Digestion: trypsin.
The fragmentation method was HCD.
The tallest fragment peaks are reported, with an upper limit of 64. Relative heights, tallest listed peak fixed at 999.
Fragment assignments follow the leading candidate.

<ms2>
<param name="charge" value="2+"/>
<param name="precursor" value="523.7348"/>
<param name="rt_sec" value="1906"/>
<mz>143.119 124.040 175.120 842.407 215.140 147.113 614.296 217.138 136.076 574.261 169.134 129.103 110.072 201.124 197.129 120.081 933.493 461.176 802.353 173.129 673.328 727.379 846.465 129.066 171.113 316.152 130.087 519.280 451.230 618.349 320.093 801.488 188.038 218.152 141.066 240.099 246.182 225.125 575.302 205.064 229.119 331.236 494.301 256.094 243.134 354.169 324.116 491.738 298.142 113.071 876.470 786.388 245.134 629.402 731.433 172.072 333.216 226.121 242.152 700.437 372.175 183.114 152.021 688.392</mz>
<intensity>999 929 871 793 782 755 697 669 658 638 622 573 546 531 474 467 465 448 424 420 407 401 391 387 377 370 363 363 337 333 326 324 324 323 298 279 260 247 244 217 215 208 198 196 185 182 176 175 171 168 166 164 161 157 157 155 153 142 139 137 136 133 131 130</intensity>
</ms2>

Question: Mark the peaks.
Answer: 175.120 = y1; 451.230 = y3; 614.296 = y4; 727.379 = y5; 842.407 = y6; 205.064 = b2; 320.093 = b3; 141.066 = b2-CH4SO; 256.094 = b3-CH4SO; 491.738 = prec-CH4SO++; 120.081 = Imm-F; 136.076 = Imm-Y

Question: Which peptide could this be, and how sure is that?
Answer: GM[Oxidation]DLYFQ[Deamidated]R
Probability correct: 0.98

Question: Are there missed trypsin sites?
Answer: Count: 0.